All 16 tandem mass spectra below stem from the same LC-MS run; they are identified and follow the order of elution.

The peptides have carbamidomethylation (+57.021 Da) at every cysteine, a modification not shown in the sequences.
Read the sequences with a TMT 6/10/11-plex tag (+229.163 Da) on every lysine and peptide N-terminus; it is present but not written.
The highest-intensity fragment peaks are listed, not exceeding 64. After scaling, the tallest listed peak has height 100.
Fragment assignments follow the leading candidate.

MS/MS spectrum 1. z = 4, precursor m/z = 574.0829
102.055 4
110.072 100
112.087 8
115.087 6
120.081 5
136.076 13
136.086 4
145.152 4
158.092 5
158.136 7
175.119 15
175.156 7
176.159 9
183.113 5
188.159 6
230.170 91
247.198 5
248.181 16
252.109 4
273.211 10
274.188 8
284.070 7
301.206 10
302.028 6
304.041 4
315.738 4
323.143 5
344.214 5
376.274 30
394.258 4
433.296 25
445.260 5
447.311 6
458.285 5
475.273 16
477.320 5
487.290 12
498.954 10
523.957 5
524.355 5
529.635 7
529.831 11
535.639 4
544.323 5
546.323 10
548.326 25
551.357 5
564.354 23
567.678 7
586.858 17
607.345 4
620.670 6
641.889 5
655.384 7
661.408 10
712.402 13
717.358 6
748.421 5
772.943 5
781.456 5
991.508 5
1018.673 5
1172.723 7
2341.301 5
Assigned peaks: 376.274 y1 +K | 433.296 y2 +G | 548.326 y3 +N(deam) | 661.408 y4 +L | 394.258 b3^2+ +KAE | 529.831 b6^2+ +ITG | 1172.723 b7 +N | 586.858 b7^2+ | 655.384 b8^2+ +H | 712.402 b9^2+ +N | 475.273 b9^3+ | 498.954 b10^3+ +A | 620.670 b13^3+ +HLN(deam) | 781.456 y5-NH3 | 252.109 internal NH | 323.143 internal HNA | 102.055 E immonium | 110.072 H immonium | 230.170 whole tag
Putative peptide: KAEITGNHNAHLN(deam)GK picked at isotope +1 (90%)
PTMs: deamidation on N13
Elemental formula: C91[13C]12H169N26[15N]3O29
Calculated mass: 2291.2955 Da
Organism: Canis lupus
Precursor neutral mass: 2292.302 Da (M+1 peak)
Stretches of unproven order: K1-E3, I4-G6

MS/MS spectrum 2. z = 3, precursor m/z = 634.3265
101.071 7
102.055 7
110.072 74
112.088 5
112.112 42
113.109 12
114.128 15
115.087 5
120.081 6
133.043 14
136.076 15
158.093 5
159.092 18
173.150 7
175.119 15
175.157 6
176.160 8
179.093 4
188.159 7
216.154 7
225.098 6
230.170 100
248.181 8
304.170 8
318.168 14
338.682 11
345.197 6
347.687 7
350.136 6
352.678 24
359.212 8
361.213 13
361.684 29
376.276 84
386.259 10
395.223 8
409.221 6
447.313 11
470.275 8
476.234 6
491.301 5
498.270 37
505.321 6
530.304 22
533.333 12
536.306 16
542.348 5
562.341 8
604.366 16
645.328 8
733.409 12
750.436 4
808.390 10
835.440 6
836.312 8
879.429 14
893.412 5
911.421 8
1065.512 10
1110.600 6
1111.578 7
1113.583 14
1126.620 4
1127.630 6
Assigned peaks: 175.119 y1 +R | 530.304 y5 | 645.328 y6 +D | 808.390 y7 +Y | 879.429 y8 +A | 1065.512 y9 +W | 361.213 b1 +M | 498.270 b2 +H | 318.168 b3^2+ +H | 361.684 b4^2+ +S | 835.440 b5 +L | 158.093 y1-NH3 | 352.678 b4-H2O^2+ | 409.221 b5-H2O^2+ | 470.275 a2 | 350.136 internal AYD | 101.071 Q immonium | 110.072 H immonium | 112.088 R-NH3 immonium | 136.076 Y immonium | 159.092 W immonium | 230.170 whole tag
Putative peptide: MHHSLWAYDAVQGR picked at isotope +1 (99%)
PTMs: only the fixed ones
Elemental formula: C82[13C]4H127N24[15N]O22S
Calculated mass: 1898.9413 Da
Organism: Canis lupus
Precursor neutral mass: 1899.958 Da (M+1 peak)
Stretches of unproven order: A10-G13

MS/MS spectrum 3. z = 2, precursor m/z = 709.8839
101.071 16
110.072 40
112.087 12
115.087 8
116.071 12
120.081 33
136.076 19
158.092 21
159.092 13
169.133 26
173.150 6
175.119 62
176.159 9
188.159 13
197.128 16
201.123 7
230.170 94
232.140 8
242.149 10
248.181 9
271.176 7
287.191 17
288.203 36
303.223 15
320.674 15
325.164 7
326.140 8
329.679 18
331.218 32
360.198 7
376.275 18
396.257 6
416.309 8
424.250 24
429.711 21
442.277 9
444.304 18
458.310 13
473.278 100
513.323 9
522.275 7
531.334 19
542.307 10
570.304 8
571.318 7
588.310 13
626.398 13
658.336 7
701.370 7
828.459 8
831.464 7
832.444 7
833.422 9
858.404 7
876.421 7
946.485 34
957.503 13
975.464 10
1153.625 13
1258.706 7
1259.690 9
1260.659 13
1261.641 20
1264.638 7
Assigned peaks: 175.119 y1 +R | 232.140 y2 +G | 360.198 y3 +Q | 473.278 y4 +L | 588.310 y5 +N(deam) | 975.464 y8 +SWN | 331.218 b1 +T | 444.304 b2 +I | 531.334 b3 +S | 831.464 b5 +WN | 946.485 b6 +N(deam) | 158.092 y1-NH3 | 513.323 b3-H2O | 303.223 a1 | 416.309 a2 | 701.370 precursor-NH3^2+ | 101.071 Q immonium | 112.087 R-NH3 immonium | 159.092 W immonium | 230.170 whole tag
Putative peptide: TISWNN(deam)LQGR (95%)
PTMs: deamidation on N6
Elemental formula: C59[13C]4H100N17[15N]O19
Calculated mass: 1417.7517 Da
Mass error: +1.1 ppm
Precursor neutral mass: 1417.753 Da
Stretches of unproven order: W4-N5

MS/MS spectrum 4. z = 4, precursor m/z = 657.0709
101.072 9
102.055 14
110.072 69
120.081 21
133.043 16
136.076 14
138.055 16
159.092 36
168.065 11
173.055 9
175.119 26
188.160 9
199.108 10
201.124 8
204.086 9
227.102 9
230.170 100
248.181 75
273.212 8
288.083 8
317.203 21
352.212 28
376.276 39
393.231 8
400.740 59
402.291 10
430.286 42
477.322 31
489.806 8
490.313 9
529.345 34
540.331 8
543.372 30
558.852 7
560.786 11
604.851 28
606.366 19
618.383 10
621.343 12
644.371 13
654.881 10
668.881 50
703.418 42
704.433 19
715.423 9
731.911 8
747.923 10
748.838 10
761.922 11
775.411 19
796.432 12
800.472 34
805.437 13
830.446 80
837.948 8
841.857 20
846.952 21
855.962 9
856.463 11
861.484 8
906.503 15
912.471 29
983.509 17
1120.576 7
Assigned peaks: 175.119 y1 +R | 529.345 y4 +LQL | 644.371 y5 +D | 775.411 y6 +M | 912.471 y7 +H | 983.509 y8 +A | 1120.576 y9 +H | 560.786 y9^2+ | 748.838 y12^2+ +CTD | 317.203 b1 +S | 430.286 b2 +L | 543.372 b3 +L | 715.423 b5 +N(deam)G | 830.446 b6 +D | 402.291 a2 | 288.083 internal N(deam)GD | 101.072 Q immonium | 102.055 E immonium | 110.072 H immonium | 133.043 C(cam) immonium | 230.170 whole tag
Putative peptide: SLLN(deam)GDIGECTDHAHMDLQLR (90%)
PTMs: deamidation on N4
Elemental formula: C106[13C]4H178N31[15N]O38S2
Calculated mass: 2624.2526 Da
Mass error: +0.7 ppm
Precursor neutral mass: 2624.254 Da
Stretches of unproven order: N4-G5, I7-E9, C10-D12, L18-L20

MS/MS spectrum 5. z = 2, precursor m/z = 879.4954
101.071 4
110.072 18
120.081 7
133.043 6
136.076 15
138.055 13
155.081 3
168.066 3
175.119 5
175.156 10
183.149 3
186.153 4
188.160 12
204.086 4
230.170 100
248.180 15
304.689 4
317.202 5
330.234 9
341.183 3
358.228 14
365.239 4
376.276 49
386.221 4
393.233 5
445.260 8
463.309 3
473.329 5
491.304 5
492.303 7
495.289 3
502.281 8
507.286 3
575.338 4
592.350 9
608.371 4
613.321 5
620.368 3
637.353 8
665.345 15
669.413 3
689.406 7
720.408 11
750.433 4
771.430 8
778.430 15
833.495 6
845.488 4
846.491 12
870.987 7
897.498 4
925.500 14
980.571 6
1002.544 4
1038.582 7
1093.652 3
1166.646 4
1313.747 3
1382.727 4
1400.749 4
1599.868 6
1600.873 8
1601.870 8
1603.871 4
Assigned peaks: 376.276 y1 +K | 491.304 y2 +D | 592.350 y3 +T | 720.408 y4 +Q | 833.495 y5 +I | 980.571 y6 +F | 1093.652 y7 +L | 1313.747 y9 +GY | 1400.749 y10 +S | 358.228 b1 +Q | 445.260 b2 +S | 502.281 b3 +G | 665.345 b4 +Y | 778.430 b5 +L | 925.500 b6 +F | 1038.582 b7 +I | 1166.646 b8 +Q | 1382.727 b10 +TD | 330.234 a1 | 637.353 a4 | 750.433 a5 | 897.498 a6 | 870.987 precursor-NH3^2+ | 101.071 Q immonium | 120.081 F immonium | 136.076 Y immonium | 230.170 whole tag
Putative peptide: QSGYLFIQTDK (99%)
PTMs: only the fixed ones
Elemental formula: C75[13C]8H130N16[15N]2O23
Calculated mass: 1756.9765 Da
Mass error: -0.2 ppm
Precursor neutral mass: 1756.976 Da
Stretches of unproven order: none

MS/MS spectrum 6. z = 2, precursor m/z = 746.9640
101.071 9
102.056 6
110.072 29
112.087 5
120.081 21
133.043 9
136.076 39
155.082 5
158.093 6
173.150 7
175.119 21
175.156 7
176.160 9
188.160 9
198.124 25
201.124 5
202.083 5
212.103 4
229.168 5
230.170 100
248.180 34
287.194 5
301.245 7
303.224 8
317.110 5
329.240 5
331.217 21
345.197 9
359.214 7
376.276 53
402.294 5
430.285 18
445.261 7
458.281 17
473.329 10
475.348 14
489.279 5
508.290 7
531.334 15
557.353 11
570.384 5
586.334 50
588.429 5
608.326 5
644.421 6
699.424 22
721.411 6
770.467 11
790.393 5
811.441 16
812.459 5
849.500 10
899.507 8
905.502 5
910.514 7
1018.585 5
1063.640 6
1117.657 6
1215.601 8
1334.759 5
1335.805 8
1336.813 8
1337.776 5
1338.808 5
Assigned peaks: 376.276 y1 +K | 475.348 y2 +V | 588.429 y3 +L | 849.500 y5 +TC | 1063.640 y7 +TL | 331.217 b1 +T | 430.285 b2 +V | 531.334 b3 +T | 644.421 b4 +L | 905.502 b6 +TC | 1018.585 b7 +L | 1117.657 b8 +V | 303.224 a1 | 402.294 a2 | 133.043 C(cam) immonium | 230.170 whole tag
Putative peptide: TVTLTCLVK (99%)
PTMs: only the fixed ones
Elemental formula: C61[13C]8H123N13[15N]2O18S
Calculated mass: 1491.9100 Da
Mass error: +2.3 ppm
Precursor neutral mass: 1491.913 Da
Stretches of unproven order: T5-C6

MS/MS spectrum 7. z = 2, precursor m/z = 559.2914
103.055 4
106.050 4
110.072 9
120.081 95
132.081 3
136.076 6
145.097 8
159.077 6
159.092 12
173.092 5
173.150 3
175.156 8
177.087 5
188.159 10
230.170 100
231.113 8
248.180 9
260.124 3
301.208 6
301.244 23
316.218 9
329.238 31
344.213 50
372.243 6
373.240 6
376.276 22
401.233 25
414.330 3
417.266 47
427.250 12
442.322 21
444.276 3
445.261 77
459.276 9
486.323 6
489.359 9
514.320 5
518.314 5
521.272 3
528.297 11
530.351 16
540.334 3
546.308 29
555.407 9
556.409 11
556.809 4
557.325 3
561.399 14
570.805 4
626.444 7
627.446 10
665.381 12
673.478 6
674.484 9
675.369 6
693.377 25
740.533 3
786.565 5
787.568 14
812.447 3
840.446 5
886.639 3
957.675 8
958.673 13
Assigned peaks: 106.050 y1 +S | 177.087 y2 +A | 301.208 b1 +A | 372.243 b2 +A | 459.276 b3 +S | 546.308 b4 +S | 693.377 b5 +F | 840.446 b6 +F | 159.077 y2-H2O | 260.124 y3-H2O | 528.297 b4-H2O | 675.369 b5-H2O | 518.314 a4 | 665.381 a5 | 812.447 a6 | 120.081 F immonium | 230.170 whole tag
Putative peptide: AASSFFTAS (99%)
PTMs: only the fixed ones
Elemental formula: C48[13C]4H77N10[15N]O16
Calculated mass: 1116.5654 Da
Mass error: +2.5 ppm
Precursor neutral mass: 1116.568 Da
Stretches of unproven order: none

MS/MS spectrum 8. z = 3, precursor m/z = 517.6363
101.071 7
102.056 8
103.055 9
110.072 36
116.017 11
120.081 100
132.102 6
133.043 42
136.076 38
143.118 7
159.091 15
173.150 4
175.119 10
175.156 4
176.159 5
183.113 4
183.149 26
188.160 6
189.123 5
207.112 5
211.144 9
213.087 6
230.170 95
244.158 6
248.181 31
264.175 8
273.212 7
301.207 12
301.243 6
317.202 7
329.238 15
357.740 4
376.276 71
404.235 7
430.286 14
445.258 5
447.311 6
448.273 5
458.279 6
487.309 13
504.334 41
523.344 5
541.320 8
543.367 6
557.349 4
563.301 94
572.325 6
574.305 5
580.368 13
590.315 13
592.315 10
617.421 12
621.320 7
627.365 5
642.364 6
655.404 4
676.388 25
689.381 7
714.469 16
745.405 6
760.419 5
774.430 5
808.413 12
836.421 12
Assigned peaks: 376.276 y1 +K | 504.334 y2 +Q | 617.421 y3 +L | 714.469 y4 +P | 357.740 y4^2+ | 301.207 b1 +A | 448.273 b2 +F | 563.301 b3 +D | 676.388 b4 +L | 836.421 b5 +C | 487.309 y2-NH3 | 244.158 y2-NH3^2+ | 273.212 a1 | 183.149 internal PL-CO | 211.144 internal PL | 101.071 Q immonium | 120.081 F immonium | 133.043 C(cam) immonium | 230.170 whole tag
Putative peptide: AFDLCPLQK picked at isotope +1 (99%)
PTMs: only the fixed ones
Elemental formula: C65[13C]8H118N14[15N]2O18S
Calculated mass: 1548.8740 Da
Organism: Canis lupus
Precursor neutral mass: 1549.887 Da (M+1 peak)
Stretches of unproven order: none

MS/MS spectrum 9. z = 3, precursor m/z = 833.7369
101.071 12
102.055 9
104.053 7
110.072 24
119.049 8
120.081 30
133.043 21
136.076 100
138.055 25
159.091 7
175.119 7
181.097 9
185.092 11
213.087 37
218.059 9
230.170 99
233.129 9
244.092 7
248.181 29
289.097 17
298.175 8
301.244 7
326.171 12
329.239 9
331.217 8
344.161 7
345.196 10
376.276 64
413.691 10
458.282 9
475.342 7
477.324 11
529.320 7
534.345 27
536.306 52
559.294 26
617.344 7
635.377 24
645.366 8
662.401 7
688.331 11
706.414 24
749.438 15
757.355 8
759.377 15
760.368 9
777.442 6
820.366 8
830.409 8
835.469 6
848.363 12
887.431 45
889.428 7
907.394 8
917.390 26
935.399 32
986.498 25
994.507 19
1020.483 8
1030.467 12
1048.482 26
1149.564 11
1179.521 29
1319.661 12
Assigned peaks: 376.276 y1 +K | 536.306 y2 +C | 635.377 y3 +V | 706.414 y4 +A | 777.442 y5 +A | 994.507 y7 +CG | 1319.661 y10 +PDI | 345.196 b1 +D | 559.294 b3 +VD | 688.331 b4 +E | 848.363 b5 +C | 935.399 b6 +S | 1048.482 b7 +I | 1179.521 b8 +M | 917.390 b6-H2O | 1030.467 b7-H2O | 820.366 a5 | 1020.483 a7 | 289.097 internal CGA | 326.171 internal PDI | 102.055 E immonium | 104.053 M immonium | 133.043 C(cam) immonium | 230.170 whole tag
Putative peptide: DVDECSIMPDICGAAVCK picked at isotope +1 (99%)
PTMs: only the fixed ones
Elemental formula: C97[13C]8H174N24[15N]2O35S4
Calculated mass: 2497.1727 Da
Precursor neutral mass: 2498.189 Da (M+1 peak)
Stretches of unproven order: V2-D3, P9-I11, C12-G13

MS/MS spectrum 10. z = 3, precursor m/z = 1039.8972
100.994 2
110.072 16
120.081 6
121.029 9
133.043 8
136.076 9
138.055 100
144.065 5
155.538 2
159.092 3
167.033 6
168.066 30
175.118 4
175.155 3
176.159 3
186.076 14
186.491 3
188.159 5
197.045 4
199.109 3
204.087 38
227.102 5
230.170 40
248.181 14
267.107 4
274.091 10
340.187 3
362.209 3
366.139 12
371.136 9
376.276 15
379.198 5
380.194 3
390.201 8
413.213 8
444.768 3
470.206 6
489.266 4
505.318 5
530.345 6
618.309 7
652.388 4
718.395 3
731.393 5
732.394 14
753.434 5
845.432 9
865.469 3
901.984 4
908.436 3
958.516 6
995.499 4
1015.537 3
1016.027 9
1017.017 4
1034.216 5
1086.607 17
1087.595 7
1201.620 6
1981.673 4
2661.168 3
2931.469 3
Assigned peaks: 376.276 y1 +K | 505.318 y2 +E | 652.388 y3 +F | 753.434 y4 +T | 1086.607 y7 +GYL | 1201.620 y8 +N(deam) | 390.201 b1 +C | 489.266 b2 +V | 618.309 b3 +E | 731.393 b4 +I | 732.394 b8^2+ | 845.432 b10^2+ +PE | 901.984 b11^2+ +I | 958.516 b12^2+ +I | 1016.027 b13^2+ +N(deam) | 362.209 a1 | 340.187 internal PEI | 120.081 F immonium | 133.043 C(cam) immonium | 136.076 Y immonium | 230.170 whole tag
Putative peptide: CVEISCQKPEIIN(deam)GYLTFEK picked at isotope +1 (90%)
PTMs: deamidation on N13
Elemental formula: C131[13C]12H229N28[15N]3O41S2
Calculated mass: 3115.6542 Da
Organism: Canis lupus
Precursor neutral mass: 3116.670 Da (M+1 peak)
Stretches of unproven order: S5-K8, P9-E10, G14-L16

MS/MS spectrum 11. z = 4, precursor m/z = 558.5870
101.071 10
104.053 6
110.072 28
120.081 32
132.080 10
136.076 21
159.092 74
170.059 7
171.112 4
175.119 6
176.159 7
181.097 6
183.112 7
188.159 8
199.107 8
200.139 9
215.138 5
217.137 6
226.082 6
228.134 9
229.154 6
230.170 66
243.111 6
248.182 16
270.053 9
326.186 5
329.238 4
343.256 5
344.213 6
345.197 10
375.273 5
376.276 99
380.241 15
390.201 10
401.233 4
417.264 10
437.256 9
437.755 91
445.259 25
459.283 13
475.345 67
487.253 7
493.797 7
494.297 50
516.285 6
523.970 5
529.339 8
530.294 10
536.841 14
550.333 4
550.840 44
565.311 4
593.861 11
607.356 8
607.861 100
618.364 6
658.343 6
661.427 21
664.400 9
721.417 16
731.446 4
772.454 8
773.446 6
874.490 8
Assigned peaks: 376.276 y1 +K | 475.345 y2 +V | 661.427 y3 +W | 380.241 b3^2+ +KGD | 437.755 b4^2+ +D | 494.297 b5^2+ +L | 550.840 b6^2+ +L | 607.861 b7^2+ +N | 664.400 b8^2+ +I | 772.454 y4-NH3 | 200.139 internal LN-CO | 228.134 internal LN | 243.111 internal NQ | 101.071 Q immonium | 159.092 W immonium | 230.170 whole tag
Putative peptide: KGDDLLNINQWVK picked at isotope +1 (99%)
PTMs: only the fixed ones
Elemental formula: C93[13C]12H171N22[15N]3O27
Calculated mass: 2229.3090 Da
Precursor neutral mass: 2230.319 Da (M+1 peak)
Stretches of unproven order: K1-D3, N9-Q10

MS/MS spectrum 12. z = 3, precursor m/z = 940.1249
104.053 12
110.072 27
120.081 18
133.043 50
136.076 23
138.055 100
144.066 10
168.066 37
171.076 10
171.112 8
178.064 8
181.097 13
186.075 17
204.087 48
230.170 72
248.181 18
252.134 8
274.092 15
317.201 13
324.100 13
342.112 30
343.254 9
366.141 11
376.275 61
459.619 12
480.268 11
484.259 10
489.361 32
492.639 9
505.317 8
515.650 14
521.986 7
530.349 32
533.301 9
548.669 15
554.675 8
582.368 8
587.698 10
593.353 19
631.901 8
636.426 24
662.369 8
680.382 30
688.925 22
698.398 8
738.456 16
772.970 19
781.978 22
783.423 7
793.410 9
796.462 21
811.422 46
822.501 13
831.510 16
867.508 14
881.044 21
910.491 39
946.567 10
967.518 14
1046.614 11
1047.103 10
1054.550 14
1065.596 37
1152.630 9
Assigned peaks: 376.275 y1 +K | 489.361 y2 +L | 636.426 y3 +F | 796.462 y4 +C | 867.508 y5 +A | 317.201 b1 +S | 480.268 b2 +Y | 593.353 b3 +L | 680.382 b4 +S | 811.422 b5 +M | 910.491 b6 +V | 967.518 b7 +G | 1054.550 b8 +S | 662.369 b4-H2O | 793.410 b5-H2O | 104.053 M immonium | 120.081 F immonium | 133.043 C(cam) immonium | 136.076 Y immonium | 230.170 whole tag
Putative peptide: SYLSMVGSCCTSSSP(ox)TACFLK picked at isotope +1 (90%)
PTMs: oxidation on P15
Elemental formula: C113[13C]8H195N27[15N]2O39S4
Calculated mass: 2816.3259 Da
Organism: Canis lupus
Precursor neutral mass: 2817.353 Da (M+1 peak)
Stretches of unproven order: C9-T16

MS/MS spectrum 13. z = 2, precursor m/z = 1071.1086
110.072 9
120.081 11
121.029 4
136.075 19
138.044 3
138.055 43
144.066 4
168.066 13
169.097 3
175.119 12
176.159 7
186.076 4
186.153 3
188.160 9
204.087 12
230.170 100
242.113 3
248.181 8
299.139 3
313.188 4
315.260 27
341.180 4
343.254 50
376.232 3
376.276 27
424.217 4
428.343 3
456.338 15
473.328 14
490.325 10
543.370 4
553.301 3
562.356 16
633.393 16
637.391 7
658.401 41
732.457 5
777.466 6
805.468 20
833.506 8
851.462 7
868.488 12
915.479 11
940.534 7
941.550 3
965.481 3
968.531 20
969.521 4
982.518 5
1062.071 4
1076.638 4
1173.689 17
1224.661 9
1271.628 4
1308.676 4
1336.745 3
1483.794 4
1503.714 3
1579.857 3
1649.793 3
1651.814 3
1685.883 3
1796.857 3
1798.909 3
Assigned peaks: 376.276 y1 +K | 562.356 y2 +W | 633.393 y3 +A | 732.457 y4 +V | 833.506 y5 +T | 1076.638 y8 +SGV | 1173.689 y9 +P | 1336.745 y10 +Y | 1685.883 y13 +SDF | 343.254 b1 +L | 456.338 b2 +I | 543.370 b3 +S | 658.401 b4 +D | 805.468 b5 +F | 968.531 b6 +Y | 1579.857 b13 | 315.260 a1 | 428.343 a2 | 777.466 a5 | 940.534 a6 | 242.113 internal PSG | 341.180 internal PSGV | 120.081 F immonium | 136.075 Y immonium | 230.170 whole tag
Putative peptide: LISDFYPSGVTVAWK (99%)
PTMs: only the fixed ones
Elemental formula: C97[13C]8H159N19[15N]2O26
Calculated mass: 2140.1974 Da
Mass error: +2.4 ppm
Precursor neutral mass: 2140.203 Da
Stretches of unproven order: S8-V10

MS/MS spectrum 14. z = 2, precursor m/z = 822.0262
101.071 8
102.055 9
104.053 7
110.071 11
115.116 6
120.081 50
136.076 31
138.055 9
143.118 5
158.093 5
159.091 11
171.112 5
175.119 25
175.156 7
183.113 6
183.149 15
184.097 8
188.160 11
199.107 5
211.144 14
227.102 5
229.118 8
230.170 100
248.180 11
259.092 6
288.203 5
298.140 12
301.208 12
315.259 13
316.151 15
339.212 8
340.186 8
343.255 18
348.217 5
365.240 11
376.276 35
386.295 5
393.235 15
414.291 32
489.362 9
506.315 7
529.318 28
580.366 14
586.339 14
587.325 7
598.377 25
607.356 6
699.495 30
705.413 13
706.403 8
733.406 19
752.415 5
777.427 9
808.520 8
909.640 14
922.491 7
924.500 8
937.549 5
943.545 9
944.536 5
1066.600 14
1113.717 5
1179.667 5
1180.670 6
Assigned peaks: 376.276 y1 +K | 489.362 y2 +L | 699.495 y4 +PL | 909.640 y6 +PL | 1113.717 y8 +GF | 343.255 b1 +L | 414.291 b2 +A | 529.318 b3 +D | 586.339 b4 +G | 733.406 b5 +F | 943.545 b7 +PL | 315.259 a1 | 386.295 a2 | 705.413 a5 | 120.081 F immonium | 230.170 whole tag
Putative peptide: LADGFPLPLLK picked at isotope +1 (99%)
PTMs: only the fixed ones
Elemental formula: C74[13C]8H134N14[15N]2O18
Calculated mass: 1641.0271 Da
Organism: Canis lupus
Precursor neutral mass: 1642.038 Da (M+1 peak)
Stretches of unproven order: P6-L7, P8-L9

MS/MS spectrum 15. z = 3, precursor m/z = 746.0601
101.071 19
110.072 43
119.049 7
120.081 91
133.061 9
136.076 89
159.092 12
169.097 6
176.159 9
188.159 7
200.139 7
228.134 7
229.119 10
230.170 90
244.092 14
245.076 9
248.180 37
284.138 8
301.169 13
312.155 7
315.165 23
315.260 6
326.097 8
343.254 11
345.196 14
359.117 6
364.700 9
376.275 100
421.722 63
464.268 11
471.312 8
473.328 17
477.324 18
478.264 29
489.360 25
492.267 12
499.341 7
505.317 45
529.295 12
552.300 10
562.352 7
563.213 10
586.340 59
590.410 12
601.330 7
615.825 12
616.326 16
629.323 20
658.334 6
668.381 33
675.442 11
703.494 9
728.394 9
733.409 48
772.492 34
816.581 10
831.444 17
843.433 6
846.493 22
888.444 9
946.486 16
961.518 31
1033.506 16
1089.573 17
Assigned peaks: 376.275 y1 +K | 505.317 y2 +E | 668.381 y3 +Y | 831.444 y4 +Y | 1033.506 y6 +SD | 343.254 b1 +L | 471.312 b2 +Q | 586.340 b3 +D | 733.409 b4 +F | 846.493 b5 +L | 961.518 b6 +D | 1089.573 b7 +Q | 315.260 a1 | 229.119 internal LD | 244.092 internal QD | 101.071 Q immonium | 120.081 F immonium | 136.076 Y immonium | 230.170 whole tag
Putative peptide: LQDFLDQLSDYYEK picked at isotope +1 (99%)
PTMs: only the fixed ones
Elemental formula: C97[13C]8H157N19[15N]2O32
Calculated mass: 2234.1513 Da
Organism: Canis lupus
Precursor neutral mass: 2235.158 Da (M+1 peak)
Stretches of unproven order: S9-D10

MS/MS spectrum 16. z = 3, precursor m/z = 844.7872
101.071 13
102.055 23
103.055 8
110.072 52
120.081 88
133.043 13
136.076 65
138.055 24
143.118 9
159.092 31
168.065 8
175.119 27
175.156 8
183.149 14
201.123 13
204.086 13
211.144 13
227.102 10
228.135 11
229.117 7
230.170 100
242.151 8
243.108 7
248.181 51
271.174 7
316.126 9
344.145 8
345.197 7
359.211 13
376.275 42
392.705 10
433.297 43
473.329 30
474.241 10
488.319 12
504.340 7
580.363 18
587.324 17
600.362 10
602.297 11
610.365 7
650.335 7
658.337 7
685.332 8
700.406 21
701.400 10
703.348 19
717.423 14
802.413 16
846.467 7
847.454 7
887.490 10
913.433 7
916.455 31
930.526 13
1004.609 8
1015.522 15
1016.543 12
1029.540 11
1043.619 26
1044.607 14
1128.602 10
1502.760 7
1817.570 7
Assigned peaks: 175.119 y1 +R | 488.319 y4 +SLI | 930.526 y8 | 1043.619 y9 +I | 602.297 b4 | 703.348 b5 +T | 802.413 b6 +V | 916.455 b7 +N | 1029.540 b8 +I | 271.174 y2-NH3 | 685.332 b5-H2O | 102.055 E immonium | 230.170 whole tag
Putative peptide: GEGETVNISSDGIIDDVISLIR picked at isotope +1 (90%)
PTMs: only the fixed ones
Elemental formula: C105[13C]4H184N27[15N]O40
Calculated mass: 2530.3329 Da
Precursor neutral mass: 2531.340 Da (M+1 peak)
Stretches of unproven order: G1-E4, S9-I13, D15-I18, S19-I21

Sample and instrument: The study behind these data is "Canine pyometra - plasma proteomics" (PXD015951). The specimen is from Canis lupus familiaris. The sample: material: blood plasma. Enzyme used for proteolysis: trypsin. The instrument was Q Exactive Plus.